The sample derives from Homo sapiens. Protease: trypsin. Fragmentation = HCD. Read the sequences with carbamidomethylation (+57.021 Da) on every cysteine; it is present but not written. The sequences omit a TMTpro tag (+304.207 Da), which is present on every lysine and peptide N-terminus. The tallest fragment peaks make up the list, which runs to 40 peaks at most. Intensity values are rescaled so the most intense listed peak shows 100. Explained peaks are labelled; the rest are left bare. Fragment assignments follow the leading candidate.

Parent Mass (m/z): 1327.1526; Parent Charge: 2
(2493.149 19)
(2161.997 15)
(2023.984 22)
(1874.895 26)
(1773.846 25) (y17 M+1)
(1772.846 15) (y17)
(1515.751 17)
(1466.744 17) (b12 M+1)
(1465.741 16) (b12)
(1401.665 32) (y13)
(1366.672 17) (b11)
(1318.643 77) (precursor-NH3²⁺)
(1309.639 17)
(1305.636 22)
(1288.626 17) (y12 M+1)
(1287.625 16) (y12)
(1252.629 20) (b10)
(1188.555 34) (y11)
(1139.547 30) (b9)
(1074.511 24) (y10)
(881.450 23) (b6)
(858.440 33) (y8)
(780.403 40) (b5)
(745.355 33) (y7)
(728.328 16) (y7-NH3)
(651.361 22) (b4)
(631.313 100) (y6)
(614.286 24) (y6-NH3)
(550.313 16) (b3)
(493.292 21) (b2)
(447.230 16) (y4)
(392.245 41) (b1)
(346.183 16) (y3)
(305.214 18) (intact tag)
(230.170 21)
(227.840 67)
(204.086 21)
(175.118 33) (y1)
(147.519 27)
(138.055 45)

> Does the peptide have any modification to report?
No, none to report.

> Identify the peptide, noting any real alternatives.
STGTETGSNINVNSELNPSTGNR
ID confidence: confident, 99%

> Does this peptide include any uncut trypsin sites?
None were missed.

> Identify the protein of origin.
Sister chromatid cohesion protein PDS5 homolog A (PDS5A, Q29RF7), residues 1159 to 1181.

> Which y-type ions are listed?
y1, y3, y4, y6, y7, y8, y10, y11, y12, y13 and y17.

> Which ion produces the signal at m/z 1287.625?
The ion y12 accounts for m/z 1287.625: the last 12 residues (VNSELNPSTGNR), charge 1+.